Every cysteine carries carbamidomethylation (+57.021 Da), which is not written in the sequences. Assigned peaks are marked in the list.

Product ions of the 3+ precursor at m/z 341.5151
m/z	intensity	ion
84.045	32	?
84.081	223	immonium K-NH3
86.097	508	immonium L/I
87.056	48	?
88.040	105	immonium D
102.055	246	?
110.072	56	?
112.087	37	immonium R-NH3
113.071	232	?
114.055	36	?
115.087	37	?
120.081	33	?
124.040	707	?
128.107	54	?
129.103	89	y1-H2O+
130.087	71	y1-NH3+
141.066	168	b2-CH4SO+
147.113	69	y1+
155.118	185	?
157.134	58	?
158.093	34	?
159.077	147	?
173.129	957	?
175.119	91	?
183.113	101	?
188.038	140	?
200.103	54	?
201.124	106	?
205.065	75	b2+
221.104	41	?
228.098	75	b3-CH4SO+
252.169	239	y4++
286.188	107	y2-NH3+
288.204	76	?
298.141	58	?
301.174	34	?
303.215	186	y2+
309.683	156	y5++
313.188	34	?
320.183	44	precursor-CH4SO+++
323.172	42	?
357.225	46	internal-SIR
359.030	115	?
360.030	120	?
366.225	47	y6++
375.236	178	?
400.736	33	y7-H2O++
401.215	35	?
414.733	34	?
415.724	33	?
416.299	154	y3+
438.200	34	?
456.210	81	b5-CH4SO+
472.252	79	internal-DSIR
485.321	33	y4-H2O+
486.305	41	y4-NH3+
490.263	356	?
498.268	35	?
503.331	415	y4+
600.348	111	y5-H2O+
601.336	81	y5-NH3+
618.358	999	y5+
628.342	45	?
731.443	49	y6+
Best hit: GM(+15.99)SIDSIRK
Conf.: high
Other possibilities: none
Modifications: oxidation on M2 | Formula: C41H75N13O15S | Precursor neutral mass: 1021.523 Da | Order not shown by the fragments: G1-M2

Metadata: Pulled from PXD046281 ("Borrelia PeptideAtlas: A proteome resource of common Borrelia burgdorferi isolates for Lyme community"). The biological material was derived from Borreliella burgdorferi. The sample: run type: fraction series; strain: B31-5A4; extract: total proteome, high pH reversed-phase fractionation; fraction: fraction 6.